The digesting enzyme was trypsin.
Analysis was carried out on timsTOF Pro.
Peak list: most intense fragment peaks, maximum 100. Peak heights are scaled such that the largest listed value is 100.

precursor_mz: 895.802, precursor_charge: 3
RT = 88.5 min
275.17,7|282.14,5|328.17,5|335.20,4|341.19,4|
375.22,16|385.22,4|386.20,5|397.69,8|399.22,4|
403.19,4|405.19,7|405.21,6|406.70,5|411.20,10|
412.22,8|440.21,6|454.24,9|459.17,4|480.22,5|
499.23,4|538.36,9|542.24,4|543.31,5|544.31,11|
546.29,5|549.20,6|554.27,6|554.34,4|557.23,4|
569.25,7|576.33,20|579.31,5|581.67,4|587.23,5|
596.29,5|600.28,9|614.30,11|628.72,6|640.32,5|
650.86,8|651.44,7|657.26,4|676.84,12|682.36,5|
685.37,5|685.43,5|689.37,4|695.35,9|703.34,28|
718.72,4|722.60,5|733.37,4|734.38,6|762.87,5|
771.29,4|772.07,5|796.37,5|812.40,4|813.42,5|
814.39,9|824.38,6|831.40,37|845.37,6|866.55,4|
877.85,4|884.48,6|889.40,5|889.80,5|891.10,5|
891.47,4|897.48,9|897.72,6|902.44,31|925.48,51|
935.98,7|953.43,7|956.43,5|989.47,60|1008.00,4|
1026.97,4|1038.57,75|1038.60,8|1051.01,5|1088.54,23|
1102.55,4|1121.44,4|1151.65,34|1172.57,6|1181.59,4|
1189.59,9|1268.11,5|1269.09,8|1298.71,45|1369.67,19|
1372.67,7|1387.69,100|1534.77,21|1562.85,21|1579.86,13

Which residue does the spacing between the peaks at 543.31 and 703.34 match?
The distance between the peaks is 160.03, which fits the residue mass of cysteine (C) with carbamidomethylation, 160.03.

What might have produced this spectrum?
IPGMSQPTILLFPTTVSAQC[Carbamidomethyl]PAEVK, 99%

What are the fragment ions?
375.22 -> y3, 386.20 -> int VSAQ, 399.22 -> int PTTV, 538.36 -> int PTILL, 543.31 -> y5, 596.29 -> b6-H2O, 614.30 -> b6, 685.43 -> int PTILLF, 703.34 -> y6, 812.40 -> b8, 831.40 -> y7, 889.80 -> p-H2O+++, 897.48 -> a9, 902.44 -> y8, 925.48 -> b9, 989.47 -> y9, 1038.57 -> b10, 1088.54 -> y10, 1151.65 -> b11, 1189.59 -> y11, 1298.71 -> b12, 1369.67 -> y13-H2O, 1387.69 -> y13, 1579.86 -> b15-H2O

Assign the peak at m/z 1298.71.
Peak at m/z 1298.71, assigned b12: the first 12 residues (IPGMSQPTILLF), charge 1+.